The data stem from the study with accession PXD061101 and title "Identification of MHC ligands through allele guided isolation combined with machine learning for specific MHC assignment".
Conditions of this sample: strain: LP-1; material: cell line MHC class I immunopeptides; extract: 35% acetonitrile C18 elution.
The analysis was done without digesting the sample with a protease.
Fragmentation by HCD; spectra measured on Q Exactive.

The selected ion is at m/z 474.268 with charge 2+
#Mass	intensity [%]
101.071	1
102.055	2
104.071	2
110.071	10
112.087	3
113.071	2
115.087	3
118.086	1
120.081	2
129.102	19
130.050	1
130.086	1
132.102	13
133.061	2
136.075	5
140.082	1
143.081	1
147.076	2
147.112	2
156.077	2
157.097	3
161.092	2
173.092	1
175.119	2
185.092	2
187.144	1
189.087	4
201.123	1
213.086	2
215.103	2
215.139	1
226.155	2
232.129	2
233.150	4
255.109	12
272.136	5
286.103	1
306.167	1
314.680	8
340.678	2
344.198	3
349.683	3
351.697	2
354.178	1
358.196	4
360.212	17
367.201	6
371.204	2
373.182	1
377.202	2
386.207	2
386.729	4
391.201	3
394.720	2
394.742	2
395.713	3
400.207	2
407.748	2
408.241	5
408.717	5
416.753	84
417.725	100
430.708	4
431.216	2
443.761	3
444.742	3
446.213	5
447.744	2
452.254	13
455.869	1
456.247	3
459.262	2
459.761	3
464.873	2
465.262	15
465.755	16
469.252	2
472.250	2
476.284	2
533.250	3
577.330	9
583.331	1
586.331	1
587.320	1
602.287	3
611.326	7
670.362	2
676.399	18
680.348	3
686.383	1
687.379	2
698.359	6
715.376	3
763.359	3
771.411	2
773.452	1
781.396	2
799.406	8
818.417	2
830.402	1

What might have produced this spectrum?
DRVTRSTL (99%)

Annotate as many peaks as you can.
416.753 -> y7^2, 676.399 -> y6, 465.755 -> precursor-17^2, 465.262 -> precursor-18^2, 132.102 -> y1, 255.109 -> b2-17, 577.330 -> y5, 799.406 -> b7-17, 314.680 -> b5^2, 611.326 -> b5-17, 698.359 -> b6-17, 408.717 -> b7^2, 408.241 -> y7-17^2, 272.136 -> b2, 358.196 -> b6^2, 233.150 -> y2, 189.087 -> int. ST, 112.087 -> immonium R-17, 349.683 -> b6-17^2, 407.748 -> y7-18^2, 472.250 -> b4, 161.092 -> int. ST-28, 476.284 -> y4, 371.204 -> b3, 400.207 -> b7-17^2, 354.178 -> b3-17, 215.139 -> y2-18, 201.123 -> int. VT, 306.167 -> b5-17^2